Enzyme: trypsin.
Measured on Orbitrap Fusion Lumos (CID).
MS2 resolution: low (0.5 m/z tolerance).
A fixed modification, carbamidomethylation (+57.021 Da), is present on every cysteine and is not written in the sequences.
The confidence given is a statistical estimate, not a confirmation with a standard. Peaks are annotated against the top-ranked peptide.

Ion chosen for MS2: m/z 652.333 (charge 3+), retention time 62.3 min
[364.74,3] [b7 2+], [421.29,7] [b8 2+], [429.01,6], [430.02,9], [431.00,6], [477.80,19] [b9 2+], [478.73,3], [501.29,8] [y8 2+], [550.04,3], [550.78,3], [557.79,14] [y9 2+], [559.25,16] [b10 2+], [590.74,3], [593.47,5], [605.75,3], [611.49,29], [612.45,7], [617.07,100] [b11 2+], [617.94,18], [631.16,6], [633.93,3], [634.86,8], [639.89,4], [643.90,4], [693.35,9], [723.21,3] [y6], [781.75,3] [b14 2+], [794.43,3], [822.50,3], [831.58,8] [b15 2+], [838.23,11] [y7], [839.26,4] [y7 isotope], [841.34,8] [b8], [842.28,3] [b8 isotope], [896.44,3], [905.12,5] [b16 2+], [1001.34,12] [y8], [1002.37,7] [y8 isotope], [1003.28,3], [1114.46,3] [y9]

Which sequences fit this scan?
TSRPNTAIIYDNDTVFK
ID confidence: very high, 99%

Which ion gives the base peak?
The annotation at m/z 617.07 is b11 2+, which stands for the first 11 residues (TSRPNTAIIYD), charge 2+.

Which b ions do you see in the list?
b7, b8, b9, b10, b11, b14, b15 and b16.

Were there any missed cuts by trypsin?
No missed sites.